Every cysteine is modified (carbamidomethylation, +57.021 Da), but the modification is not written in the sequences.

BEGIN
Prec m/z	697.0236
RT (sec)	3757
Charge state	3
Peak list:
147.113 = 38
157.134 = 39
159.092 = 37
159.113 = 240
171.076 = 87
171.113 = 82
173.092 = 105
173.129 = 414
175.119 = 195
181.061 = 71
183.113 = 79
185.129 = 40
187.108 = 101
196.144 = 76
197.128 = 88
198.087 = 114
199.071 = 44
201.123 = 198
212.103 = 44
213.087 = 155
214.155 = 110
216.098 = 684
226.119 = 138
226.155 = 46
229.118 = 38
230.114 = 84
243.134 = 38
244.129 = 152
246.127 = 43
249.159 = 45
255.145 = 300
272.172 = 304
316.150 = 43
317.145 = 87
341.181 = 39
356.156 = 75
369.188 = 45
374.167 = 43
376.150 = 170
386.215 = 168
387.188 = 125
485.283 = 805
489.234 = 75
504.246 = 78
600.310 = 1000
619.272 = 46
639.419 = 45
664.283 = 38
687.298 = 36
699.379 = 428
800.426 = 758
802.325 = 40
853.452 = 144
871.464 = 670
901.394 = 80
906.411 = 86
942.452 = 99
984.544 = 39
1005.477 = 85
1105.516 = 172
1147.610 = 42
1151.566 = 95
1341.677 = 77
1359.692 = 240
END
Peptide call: TNTGLDKPDYLATVDVNPR
How sure: high
Mods: none | Monoisotopic mass: 2088.0487 Da | Error: +0.1 ppm | Share of listed intensity explained: 83% | Cleavages seen: 14 of 18
What each peak is:
157.134: internal-LA-CO
171.113: internal-GL
173.092: internal-AT
173.129: internal-TV-CO
175.119: y1
183.113: internal-TV-H2O
185.129: internal-LA
198.087: b2-H2O
199.071: b2-NH3
201.123: internal-TV
212.103: internal-NP
213.087: internal-PD
216.098: b2
226.155: internal-KP
229.118: internal-LD
244.129: internal-DK
255.145: y2-NH3
272.172: y2
316.150: internal-TVD
317.145: b3
341.181: internal-DKP
356.156: b4-H2O
369.188: y3-NH3
374.167: b4
376.150: internal-PDY
386.215: y3
387.188: internal-TGLD
485.283: y4
489.234: internal-PDYL
504.246: internal-KPDY
600.310: y5
699.379: y6
800.426: y7
853.452: y8-H2O
871.464: y8
942.452: b9
984.544: y9
1105.516: b10
1147.610: y10
1341.677: y12-H2O
1359.692: y12

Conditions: Digestion protease: trypsin. Spectra were acquired on Q Exactive.